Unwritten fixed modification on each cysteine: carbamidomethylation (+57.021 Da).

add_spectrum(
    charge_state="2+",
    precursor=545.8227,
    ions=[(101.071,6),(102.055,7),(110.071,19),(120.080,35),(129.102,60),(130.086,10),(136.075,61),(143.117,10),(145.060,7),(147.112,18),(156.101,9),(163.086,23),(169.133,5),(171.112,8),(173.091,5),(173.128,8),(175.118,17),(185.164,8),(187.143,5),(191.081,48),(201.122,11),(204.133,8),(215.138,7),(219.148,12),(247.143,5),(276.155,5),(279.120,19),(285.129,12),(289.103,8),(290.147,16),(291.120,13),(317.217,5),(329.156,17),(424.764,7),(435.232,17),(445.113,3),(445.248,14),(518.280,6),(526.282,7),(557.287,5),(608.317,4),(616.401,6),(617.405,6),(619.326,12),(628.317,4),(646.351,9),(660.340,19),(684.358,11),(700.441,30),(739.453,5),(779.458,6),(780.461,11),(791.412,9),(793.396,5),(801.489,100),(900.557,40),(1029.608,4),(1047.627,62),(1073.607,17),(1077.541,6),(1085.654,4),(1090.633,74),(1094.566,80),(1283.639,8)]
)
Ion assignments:
801.489 → y7
1090.633 → parent
191.081 → b1
900.557 → y8
120.080 → imm(F)
700.441 → y6
163.086 → a1
175.118 → y1
290.147 → b2
Candidate sequences:
  [Carbamyl]-FVTGNKILR, probability 80%

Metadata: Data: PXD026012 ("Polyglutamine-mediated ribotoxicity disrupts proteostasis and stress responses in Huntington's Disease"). Species in the dataset: Homo sapiens and Mus musculus. Recorded for this sample: method: HCD, Orbitrap MS/MS peak list (MaxQuant). Cleavage enzyme: trypsin. Processing: isotope clusters collapsed and converted to charge 1; other peaks left as measured.